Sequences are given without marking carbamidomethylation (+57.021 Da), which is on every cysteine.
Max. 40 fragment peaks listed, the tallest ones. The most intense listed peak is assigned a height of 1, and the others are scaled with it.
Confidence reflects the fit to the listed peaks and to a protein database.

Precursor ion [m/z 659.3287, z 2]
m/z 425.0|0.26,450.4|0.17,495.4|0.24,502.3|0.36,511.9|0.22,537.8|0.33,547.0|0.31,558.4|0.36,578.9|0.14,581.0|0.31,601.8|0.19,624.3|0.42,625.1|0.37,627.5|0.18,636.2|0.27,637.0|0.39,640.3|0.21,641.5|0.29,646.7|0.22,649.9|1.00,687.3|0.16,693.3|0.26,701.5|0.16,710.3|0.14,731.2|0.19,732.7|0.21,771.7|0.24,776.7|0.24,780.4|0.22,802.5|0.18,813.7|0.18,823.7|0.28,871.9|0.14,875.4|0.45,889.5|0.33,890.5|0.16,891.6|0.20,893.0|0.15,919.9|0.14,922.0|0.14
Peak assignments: 578.9 is y(4)+ | 636.2 is y(5)+ +G | 693.3 is y(6)+ +G | 780.4 is y(7)+ +S | 511.9 is y(9)++ +EL | 547.0 is y(10)++ +A | 425.0 is b(4)+ | 649.9 is p-H2O++
Ranking: {"[Gln->pyro-Glu]-QIAELSGGEFQR": "99%"}
Modified residues: cyclisation to pyroglutamate on the N-terminus | Elemental formula: C57H88N16O20 | Mass error: +5.1 ppm | Protein: Zinc transport system ATP-binding protein (C8U37_10215, A0A2T5IQ06) | Position in protein: 136-147 | Organism: Trichococcus patagoniensis | Observed mass: 1316.643 Da | Residues the ladder does not order: Q1-I2, E9-R12

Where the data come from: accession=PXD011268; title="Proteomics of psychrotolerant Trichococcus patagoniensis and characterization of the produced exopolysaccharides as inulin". In terms of species, the sample is from Trichococcus patagoniensis. Experimental condition: strain: DSM 18806T; material: cells; treatment: growth at 0 °C; extract: French press lysate, in-gel tryptic digest; fraction: gel slice d. For digestion, trypsin was used. Peptides were fragmented with CID and the spectra were recorded on LTQ Orbitrap. Low-resolution MS/MS; allow 0.5 m/z on fragment masses.